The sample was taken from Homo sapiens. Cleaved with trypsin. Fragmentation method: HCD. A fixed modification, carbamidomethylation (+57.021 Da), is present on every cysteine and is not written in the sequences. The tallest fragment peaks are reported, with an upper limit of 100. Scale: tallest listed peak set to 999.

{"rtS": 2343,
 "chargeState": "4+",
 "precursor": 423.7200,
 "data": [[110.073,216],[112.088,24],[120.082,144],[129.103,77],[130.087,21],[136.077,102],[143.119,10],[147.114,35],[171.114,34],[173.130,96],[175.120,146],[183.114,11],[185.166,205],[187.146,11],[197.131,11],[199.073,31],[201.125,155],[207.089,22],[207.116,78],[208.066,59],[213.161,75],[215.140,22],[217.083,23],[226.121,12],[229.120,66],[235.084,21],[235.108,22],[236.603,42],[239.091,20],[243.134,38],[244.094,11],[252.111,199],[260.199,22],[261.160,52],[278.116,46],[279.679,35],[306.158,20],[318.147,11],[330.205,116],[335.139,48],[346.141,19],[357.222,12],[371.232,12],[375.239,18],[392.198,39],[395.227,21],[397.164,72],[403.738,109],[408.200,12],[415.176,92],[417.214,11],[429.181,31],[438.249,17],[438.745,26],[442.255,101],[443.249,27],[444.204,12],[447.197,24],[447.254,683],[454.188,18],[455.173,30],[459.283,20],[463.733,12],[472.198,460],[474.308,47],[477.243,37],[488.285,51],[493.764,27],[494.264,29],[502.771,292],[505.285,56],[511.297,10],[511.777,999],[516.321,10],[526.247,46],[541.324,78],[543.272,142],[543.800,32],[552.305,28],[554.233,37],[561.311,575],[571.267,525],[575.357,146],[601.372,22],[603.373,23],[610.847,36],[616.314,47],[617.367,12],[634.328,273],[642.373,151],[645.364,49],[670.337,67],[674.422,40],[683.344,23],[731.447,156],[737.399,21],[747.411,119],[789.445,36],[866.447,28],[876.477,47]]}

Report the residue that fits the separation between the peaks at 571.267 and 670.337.
Gap of 99.070 observed, consistent with residue mass 99.068 for valine (V).

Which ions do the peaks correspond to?
y1 +R 175.120, y3 +QR 459.283, y4++ +V 279.679, y5++ +T 330.205, y6++ +F 403.738, y7++ +S 447.254, y8++ +E 511.777, y9++ +V 561.311, y10++ +V 610.847, b2 +HN 252.111, b3 +Y 415.176, b4 +G 472.198, b4++ 236.603, b5 +V 571.267, b6 +V 670.337, y3-NH3 442.255, y4-NH3 541.324, y5-NH3 642.373, y6-NH3 789.445, y6-NH3++ 395.227, y7-NH3 876.477, y7-H2O++ 438.249, y7-NH3++ 438.745, y8-H2O++ 502.771, y9-H2O++ 552.305, b2-NH3 235.084, b3-H2O 397.164, b4-H2O 454.188, b4-NH3 455.173, a4 444.204, a5 543.272, int(TV-CO) 173.130, int(TV-H2O) 183.114, int(ES-H2O) 199.073, int(TV) 201.125, int(SF-CO) 207.116, int(ES) 217.083, int(VE) 229.120, int(SF) 235.108, int(NY) 278.116, int(NYG) 335.139, imm H 110.073, imm R-NH3 112.088, imm F 120.082, imm Y 136.077

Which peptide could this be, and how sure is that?
HNYGVVESFTVQRR
How sure: 90%

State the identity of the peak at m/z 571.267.
The ion observed at m/z 571.267 is b5. It represents the first 5 residues (HNYGV), charge 1+.